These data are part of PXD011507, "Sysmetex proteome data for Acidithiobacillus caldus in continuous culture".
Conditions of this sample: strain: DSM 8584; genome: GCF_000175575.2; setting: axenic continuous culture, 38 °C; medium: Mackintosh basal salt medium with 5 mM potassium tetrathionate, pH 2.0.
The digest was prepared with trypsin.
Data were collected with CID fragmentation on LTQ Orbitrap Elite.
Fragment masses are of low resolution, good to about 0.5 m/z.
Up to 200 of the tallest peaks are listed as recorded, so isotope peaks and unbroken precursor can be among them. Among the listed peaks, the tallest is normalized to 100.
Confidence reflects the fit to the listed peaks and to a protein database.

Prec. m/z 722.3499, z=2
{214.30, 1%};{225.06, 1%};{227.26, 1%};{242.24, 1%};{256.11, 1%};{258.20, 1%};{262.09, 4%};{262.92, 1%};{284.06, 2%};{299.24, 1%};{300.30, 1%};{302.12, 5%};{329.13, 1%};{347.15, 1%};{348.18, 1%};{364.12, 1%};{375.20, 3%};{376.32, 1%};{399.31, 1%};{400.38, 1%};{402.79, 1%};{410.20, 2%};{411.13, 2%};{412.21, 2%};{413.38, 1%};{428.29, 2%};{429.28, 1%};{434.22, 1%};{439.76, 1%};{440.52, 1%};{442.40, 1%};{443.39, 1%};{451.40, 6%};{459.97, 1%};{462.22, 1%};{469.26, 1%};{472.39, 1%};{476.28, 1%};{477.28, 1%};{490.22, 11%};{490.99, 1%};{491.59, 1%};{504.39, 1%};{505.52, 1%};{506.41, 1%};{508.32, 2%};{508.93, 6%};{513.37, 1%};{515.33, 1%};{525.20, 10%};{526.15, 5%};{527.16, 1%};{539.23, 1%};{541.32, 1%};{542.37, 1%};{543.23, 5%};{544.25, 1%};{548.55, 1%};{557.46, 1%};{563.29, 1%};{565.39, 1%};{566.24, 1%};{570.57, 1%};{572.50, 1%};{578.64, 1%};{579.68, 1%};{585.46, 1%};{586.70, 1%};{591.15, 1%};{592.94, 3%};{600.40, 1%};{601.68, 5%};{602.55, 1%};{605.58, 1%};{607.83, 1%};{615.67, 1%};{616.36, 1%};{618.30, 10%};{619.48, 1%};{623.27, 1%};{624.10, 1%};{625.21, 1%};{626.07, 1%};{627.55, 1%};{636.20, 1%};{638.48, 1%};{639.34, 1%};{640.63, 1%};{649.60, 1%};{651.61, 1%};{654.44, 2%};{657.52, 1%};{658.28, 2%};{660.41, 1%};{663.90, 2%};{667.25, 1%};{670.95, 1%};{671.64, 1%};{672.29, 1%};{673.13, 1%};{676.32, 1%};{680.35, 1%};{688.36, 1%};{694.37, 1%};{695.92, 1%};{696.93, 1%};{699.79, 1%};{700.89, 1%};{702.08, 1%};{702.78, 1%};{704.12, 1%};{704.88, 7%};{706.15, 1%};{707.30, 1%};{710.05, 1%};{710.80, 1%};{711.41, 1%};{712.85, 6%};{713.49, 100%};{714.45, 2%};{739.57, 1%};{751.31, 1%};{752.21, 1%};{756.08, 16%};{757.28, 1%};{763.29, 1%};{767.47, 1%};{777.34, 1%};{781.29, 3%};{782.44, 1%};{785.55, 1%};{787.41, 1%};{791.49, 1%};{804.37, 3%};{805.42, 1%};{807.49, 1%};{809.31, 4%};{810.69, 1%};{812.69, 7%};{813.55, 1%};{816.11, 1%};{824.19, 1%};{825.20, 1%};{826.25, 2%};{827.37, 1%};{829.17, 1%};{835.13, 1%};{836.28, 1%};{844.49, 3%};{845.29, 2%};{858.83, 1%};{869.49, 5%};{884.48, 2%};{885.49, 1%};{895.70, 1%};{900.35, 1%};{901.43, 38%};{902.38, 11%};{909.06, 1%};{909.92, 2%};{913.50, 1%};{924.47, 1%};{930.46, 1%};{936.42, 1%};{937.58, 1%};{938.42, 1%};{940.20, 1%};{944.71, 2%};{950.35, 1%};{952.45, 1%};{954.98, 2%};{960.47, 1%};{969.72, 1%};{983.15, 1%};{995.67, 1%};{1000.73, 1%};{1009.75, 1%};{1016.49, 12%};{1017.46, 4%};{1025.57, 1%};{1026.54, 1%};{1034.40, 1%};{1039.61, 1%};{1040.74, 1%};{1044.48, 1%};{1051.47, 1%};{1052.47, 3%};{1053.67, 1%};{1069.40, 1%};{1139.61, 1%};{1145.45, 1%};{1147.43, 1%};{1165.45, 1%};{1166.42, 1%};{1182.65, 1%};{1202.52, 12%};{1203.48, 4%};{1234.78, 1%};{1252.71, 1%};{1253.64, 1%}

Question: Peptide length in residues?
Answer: Its length is 12 residues.

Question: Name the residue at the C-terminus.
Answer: Arginine [R].

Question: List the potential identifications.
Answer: QLGEDPWQDISR (confident, 99%)

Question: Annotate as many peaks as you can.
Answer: y2 = 262.09; y3 = 375.20; y4 = 490.22; y5 = 618.30; y6 = 804.37; y7 = 901.43; y7^2+ = 451.40; y8 = 1016.49; y8^2+ = 508.93; y10 = 1202.52; y10^2+ = 601.68; b4 = 428.29; b5 = 543.23; y7-NH3 = 884.48; b4-H2O = 410.20; b5-H2O = 525.20; b7-NH3 = 809.31; b9-NH3 = 1052.47; precursor-H2O^2+ = 713.49; y3 isotope = 376.32; b4 isotope = 429.28; b5 isotope = 544.25; y5 isotope = 619.48; y6 isotope = 805.42; y7-NH3 isotope = 885.49; y7 isotope = 902.38; y8 isotope = 1017.46; b9-NH3 isotope = 1053.67; y10 isotope = 1203.48

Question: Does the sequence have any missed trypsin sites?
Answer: It has none.

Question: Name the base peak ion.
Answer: Ion precursor-H2O^2+ is the peak at m/z 713.49: the whole peptide after loss of water.